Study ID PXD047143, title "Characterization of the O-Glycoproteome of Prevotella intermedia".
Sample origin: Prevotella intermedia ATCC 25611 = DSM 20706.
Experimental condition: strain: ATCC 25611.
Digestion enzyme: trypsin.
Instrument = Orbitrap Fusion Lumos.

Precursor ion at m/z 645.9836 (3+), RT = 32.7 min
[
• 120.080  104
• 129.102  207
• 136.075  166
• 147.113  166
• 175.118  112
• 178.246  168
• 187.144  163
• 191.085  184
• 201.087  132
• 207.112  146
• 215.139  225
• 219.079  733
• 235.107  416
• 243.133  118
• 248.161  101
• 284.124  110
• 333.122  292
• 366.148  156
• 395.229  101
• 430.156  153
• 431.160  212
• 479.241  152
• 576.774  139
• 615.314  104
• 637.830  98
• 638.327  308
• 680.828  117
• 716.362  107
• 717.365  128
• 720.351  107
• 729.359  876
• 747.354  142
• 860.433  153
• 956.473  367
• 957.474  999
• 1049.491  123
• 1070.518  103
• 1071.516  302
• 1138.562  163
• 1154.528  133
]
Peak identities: y1 +R = 175.12, y6 = 747.35, y7 +L = 860.43, y12++ = 680.83, y13++ +P = 729.36, b2 +AY = 235.11, b3 +M = 366.15, y13-H2O++ = 720.35, a2 = 207.11, int(PAD) = 284.12, Imm-Y = 136.08
Interpretation: AYMIPADGEKLNYSAHR - probable
Mods: none
Molecular formula: C85H130N24O26S
Calculated monoisotopic mass: 1934.9309 Da
Precursor error: -1.0 ppm
Share of listed intensity explained: 28%
Residues whose order the peaks leave open: A1-Y2, A6-K10, N12-H16